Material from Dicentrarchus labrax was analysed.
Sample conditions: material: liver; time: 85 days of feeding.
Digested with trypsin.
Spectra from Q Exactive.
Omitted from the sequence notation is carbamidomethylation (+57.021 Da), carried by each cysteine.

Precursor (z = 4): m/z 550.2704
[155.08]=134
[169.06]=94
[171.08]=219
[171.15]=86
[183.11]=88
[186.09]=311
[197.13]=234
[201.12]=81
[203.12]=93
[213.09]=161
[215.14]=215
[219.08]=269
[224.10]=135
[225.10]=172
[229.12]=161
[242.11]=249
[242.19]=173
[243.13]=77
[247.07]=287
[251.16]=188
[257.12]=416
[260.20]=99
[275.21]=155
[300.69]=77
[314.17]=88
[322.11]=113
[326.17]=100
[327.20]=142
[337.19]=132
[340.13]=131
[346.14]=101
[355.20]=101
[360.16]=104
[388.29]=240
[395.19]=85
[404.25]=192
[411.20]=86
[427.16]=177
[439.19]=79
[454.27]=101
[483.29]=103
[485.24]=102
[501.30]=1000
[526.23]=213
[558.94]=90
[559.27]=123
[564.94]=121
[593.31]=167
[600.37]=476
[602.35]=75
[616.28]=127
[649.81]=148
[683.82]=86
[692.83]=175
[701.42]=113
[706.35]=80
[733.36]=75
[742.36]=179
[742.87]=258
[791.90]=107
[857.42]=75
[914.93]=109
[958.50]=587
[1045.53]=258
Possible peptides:
- AGQIDMVVSDHSPCTPDLKK - 0.99
Mods: only the fixed ones
Chemical formula: C92H152N26O32S2
Matched intensity: 41%
Backbone bonds with an ion: 12 of 19
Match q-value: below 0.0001
Taxon: Dicentrarchus labrax
Order not fixed by the main ion series: A1-Q3, S9-H11, P13-C14, P16-D17
Fragment assignments:
* 275.21 = y_2
* 388.29 = y_3
* 600.37 = y_5
* 300.69 = y_5++
* 701.42 = y_6
* 958.50 = y_8
* 1045.53 = y_9
* 692.83 = y_12++
* 742.36 = y_13++
* 791.90 = y_14++
* 857.42 = y_15++
* 914.93 = y_16++
* 257.12 = b_3
* 485.24 = b_5
* 616.28 = b_6
* 683.82 = y_12-H2O++
* 733.36 = y_13-H2O++
* 322.11 = int. SDH-H2O
* 326.17 = int. PDL
* 340.13 = int. SDH
* 346.14 = int. DMV
* 360.16 = int. IDM
* 427.16 = int. SDHS
* 439.19 = int. VSDH
* 454.27 = int. PDLK
* 742.87 = y_13++ isotope